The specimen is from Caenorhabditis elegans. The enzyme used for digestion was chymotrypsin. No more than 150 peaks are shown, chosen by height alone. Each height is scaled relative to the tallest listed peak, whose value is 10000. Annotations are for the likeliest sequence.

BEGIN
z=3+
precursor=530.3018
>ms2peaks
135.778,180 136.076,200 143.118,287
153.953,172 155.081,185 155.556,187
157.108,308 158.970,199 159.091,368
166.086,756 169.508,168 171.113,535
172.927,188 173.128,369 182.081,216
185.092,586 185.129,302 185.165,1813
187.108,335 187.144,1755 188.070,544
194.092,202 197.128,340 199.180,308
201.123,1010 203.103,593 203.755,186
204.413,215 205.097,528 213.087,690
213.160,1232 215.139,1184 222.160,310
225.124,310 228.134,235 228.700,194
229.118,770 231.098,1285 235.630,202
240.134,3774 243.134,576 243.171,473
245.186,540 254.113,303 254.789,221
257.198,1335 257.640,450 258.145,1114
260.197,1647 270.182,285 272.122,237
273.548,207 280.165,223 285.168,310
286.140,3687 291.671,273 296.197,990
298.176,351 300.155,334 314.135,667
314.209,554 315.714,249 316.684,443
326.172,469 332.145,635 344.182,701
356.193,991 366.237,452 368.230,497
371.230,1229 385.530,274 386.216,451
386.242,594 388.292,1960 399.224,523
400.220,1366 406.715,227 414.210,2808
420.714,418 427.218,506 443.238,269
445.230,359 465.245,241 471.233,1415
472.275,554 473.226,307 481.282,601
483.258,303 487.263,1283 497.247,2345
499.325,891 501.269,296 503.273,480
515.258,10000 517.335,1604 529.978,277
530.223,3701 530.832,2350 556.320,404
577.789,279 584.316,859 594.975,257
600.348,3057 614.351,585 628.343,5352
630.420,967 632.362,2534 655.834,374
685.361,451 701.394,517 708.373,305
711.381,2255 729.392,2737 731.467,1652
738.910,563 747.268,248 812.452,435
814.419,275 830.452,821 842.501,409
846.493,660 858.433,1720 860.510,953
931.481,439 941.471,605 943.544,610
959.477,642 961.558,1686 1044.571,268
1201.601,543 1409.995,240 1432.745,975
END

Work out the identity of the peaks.
y2 +KL: 260.197
y3 +K: 388.292
y4 +E: 517.335
y5 +I: 630.420
y5 2+: 315.714
y6 +T: 731.467
y6 2+: 366.237
y7 +E: 860.510
y8 +T: 961.558
y8 2+: 481.282
b3 +RGA: 285.168
b4 +E: 414.210
b5 +T: 515.258
b6 +I: 628.343
b7 +T: 729.392
b8 +E: 858.433
b9 +T: 959.477
b11 +IE: 1201.601
y2-NH3: 243.171
y4-H2O: 499.325
y7-H2O: 842.501
y8-H2O: 943.544
y8-H2O 2+: 472.275
b5-H2O: 497.247
b7-H2O: 711.381
b7-H2O 2+: 356.193
b8-H2O 2+: 420.714
b9-H2O: 941.471
a4: 386.216
a5: 487.263
a6: 600.348
a7: 701.394
a9: 931.481
internal-TI-CO: 187.144
internal-TI-H2O: 197.128
internal-ET-CO: 203.103
internal-ET-H2O: 213.087
internal-TI: 215.139
internal-IE-H2O: 225.124
internal-ET: 231.098
internal-EK-H2O: 240.134
internal-IE: 243.134
internal-KK: 257.198
internal-EK: 258.145
internal-TET-H2O: 314.135
internal-ETI-H2O: 326.172
internal-TET: 332.145
internal-ETI: 344.182
internal-EKK-H2O: 368.230
internal-IEK: 371.230
internal-EKK: 386.242
internal-ETIT: 445.230
internal-ETIE: 473.226

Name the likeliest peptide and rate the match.
RGAETITETIEKKL (0.99)

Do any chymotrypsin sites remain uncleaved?
No.

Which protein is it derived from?
Probable NADH dehydrogenase [ubiquinone] flavoprotein 2, mitochondrial (nduv-2, Q20719), residues 132 to 145.

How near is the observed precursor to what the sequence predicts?
m/z (calc) = 530.3017; error = +0.2 ppm.